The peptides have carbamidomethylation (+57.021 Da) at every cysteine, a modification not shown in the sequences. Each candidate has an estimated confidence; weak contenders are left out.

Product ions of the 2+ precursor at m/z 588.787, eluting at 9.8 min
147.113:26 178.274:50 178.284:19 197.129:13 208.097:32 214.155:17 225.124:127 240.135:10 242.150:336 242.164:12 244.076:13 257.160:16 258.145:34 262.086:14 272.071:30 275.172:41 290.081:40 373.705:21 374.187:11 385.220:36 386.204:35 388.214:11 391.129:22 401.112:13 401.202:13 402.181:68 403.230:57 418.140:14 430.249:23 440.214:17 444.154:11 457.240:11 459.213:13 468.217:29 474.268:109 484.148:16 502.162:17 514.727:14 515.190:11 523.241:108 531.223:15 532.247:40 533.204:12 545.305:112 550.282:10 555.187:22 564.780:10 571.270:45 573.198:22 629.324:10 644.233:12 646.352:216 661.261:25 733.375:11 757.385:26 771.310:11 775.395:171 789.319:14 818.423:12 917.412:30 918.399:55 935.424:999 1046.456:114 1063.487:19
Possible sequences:
* LQCETAAQQK (almost certain, 99%)
PTMs: only the fixed ones | Molecular formula: C47H81N15O18S | Share of listed intensity explained: 85% | Cleavages seen: 9 of 9 | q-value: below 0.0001 | Measured neutral mass: 1175.559 Da | Order taken from the database: none
Peak identities:
y1: 147.11
a2: 214.16
b2-NH3: 225.12
b2: 242.15
y2-H2O: 257.16
y2-NH3: 258.15
int. CE-CO: 262.09
int. CE-H2O: 272.07
y2: 275.17
int. CE: 290.08
a3: 374.19
y3-H2O: 385.22
y3-NH3: 386.20
int. CET: 391.13
b3: 402.18
y3: 403.23
int. QCE: 418.14
y4-NH3: 457.24
y8-H2O++: 459.21
y8++: 468.22
y4: 474.27
y9-H2O++: 523.24
b4: 531.22
y9++: 532.25
y5: 545.31
y6-NH3: 629.32
y6: 646.35
y7-H2O: 757.39
y7: 775.40
y8-H2O: 917.41
y8-NH3: 918.40
y8: 935.42
y9-NH3: 1046.46
y9: 1063.49

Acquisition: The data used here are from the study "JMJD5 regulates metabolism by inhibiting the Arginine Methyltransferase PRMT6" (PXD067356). The study's record names Homo sapiens and Mus musculus. Sample details: genotype: JMJD5 wild type. The digesting enzyme was trypsin. Mass spectrometer: Orbitrap Fusion Lumos. Fragmentation method: HCD.